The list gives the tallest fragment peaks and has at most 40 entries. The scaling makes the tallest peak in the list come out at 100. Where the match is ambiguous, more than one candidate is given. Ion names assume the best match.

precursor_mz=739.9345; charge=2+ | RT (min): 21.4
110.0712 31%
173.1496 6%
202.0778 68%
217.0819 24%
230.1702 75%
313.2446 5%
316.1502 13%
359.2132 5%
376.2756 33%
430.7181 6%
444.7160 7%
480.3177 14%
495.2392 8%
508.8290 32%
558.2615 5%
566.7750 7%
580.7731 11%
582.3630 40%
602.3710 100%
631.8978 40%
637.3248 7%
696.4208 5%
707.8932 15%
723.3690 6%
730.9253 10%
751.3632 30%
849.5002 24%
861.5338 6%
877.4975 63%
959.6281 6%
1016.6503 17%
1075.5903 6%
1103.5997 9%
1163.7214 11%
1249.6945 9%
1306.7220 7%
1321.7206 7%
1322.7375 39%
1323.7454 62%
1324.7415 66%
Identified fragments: y1 at 376.28; y3 at 602.37; y4 at 959.63; y4^2 at 480.32; y5 at 1016.65; y5^2 at 508.83; y6 at 1163.72; y6^2 at 582.36; y7^2 at 631.90; y8^2 at 696.42; b2 at 217.08; b3 at 316.15; b6 at 877.50; b8 at 1103.60; a6 at 849.50; p-18^2 at 730.93; tag ion at 230.17
Peptide candidates:
  SEVFGK(+229.16)PEK(+229.16) [99%]
Modified residues: a TMT 6/10/11-plex tag on K6 and a TMT 6/10/11-plex tag on K9
Molecular formula: C62[13C]8H113N13[15N]2O19
Calculated monoisotopic mass: 1477.8546 Da
Error: -0.1 ppm
Matched intensity: 55%
Cleavages seen: 7 of 8
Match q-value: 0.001
Precursor neutral mass: 1477.854 Da
Residues the ladder does not order: P7-E8

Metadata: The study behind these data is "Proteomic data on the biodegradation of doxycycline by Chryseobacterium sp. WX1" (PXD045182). Taxon: Chryseobacterium sp. P567. Recorded for this sample: strain: WX1; material: cells; time: 24 h; medium: doxycycline degradation medium. enzyme=trypsin. Instrument used: Orbitrap Exploris 480. Fragmentation used: HCD.